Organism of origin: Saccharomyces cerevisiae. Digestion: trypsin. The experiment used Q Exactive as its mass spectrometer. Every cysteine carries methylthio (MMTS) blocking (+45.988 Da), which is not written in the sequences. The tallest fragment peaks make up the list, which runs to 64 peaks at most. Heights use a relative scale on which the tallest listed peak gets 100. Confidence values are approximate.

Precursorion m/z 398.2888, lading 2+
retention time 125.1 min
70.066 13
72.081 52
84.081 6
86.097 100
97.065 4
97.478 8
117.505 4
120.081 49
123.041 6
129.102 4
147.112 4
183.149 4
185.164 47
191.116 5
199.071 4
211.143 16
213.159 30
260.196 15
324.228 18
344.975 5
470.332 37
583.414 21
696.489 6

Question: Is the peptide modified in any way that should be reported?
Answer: No, none.

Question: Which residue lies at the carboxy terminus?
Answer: Lysine, K.

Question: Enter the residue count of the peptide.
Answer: Number of residues: 7.

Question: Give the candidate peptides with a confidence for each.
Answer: VLIPLLK (0.99)

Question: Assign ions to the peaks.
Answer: 70.066 (immonium P), 72.081 (immonium V), 84.081 (immonium K-NH3), 86.097 (immonium L/I), 129.102 (y1-H2O+), 147.112 (y1+), 183.149 (IP-CO internal), 185.164 (a2+), 211.143 (IP internal), 213.159 (b2+), 260.196 (y2+), 324.228 (LIP internal), 470.332 (y4+), 583.414 (y5+)

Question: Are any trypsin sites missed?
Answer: No, none.

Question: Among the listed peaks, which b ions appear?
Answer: b2.

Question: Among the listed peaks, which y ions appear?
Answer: y1, y2, y4 and y5.

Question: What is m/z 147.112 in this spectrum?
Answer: The peak at m/z 147.112 is assigned to y1+, which represents the last residue (K), charge 1+.